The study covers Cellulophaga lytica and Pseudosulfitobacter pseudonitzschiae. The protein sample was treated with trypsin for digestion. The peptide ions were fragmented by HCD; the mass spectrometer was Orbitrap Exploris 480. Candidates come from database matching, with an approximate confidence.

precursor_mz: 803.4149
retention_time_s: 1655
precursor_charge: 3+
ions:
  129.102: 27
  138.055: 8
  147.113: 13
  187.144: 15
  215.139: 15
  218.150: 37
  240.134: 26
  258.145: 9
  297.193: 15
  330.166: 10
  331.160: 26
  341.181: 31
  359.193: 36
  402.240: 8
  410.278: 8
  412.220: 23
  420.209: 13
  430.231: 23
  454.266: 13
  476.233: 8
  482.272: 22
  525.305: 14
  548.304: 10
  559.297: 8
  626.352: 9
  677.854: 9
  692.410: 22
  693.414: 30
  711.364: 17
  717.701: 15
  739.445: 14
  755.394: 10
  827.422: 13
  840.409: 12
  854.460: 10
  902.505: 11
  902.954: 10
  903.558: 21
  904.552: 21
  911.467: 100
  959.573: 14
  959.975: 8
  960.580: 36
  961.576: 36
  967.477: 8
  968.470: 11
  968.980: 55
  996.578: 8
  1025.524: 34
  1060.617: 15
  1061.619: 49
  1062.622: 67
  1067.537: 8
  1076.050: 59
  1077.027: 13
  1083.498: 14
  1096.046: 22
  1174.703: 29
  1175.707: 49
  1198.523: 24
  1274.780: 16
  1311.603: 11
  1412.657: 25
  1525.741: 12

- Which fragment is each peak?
  147.113 [y1+] | 218.150 [y2+] | 420.209 [y4+] | 548.304 [y5+] | 711.364 [y6+] | 840.409 [y7+] | 968.470 [y8+] | 1083.498 [y9+] | 1198.523 [y10+] | 1311.603 [y11+] | 1412.657 [y12+] | 1525.741 [y13+] | 827.422 [y14++] | 911.467 [y16++] | 968.980 [y17++] | 1025.524 [y18++] | 1076.050 [y19++] | 717.701 [y19+++] | 258.145 [b3+] | 359.193 [b4+] | 755.394 [b8+] | 996.578 [b10+] | 1096.046 [b20++] | 129.102 [y1-H2O+] | 902.954 [y16-NH3++] | 959.975 [y17-H2O++] | 1067.537 [y19-NH3++] | 240.134 [b3-H2O+] | 341.181 [b4-H2O+] | 454.266 [b5-H2O+] | 187.144 [IT-CO internal] | 215.139 [IT internal] | 297.193 [PAK internal] | 330.166 [TID internal] | 410.278 [PAKI internal] | 412.220 [DPAK internal]

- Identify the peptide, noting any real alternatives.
  1) GSITIDPAKITIDDQEYKSDAK (99%)
Likely co-fragmented peptide: TTGAVITGPIPLPTHK/2 at m/z 801.97, with 331.160 [b4+] | 430.231 [b5+] | 482.272 [y4+] | 692.410 [y6+] | 959.573 [y9+] | 1060.617 [y10+]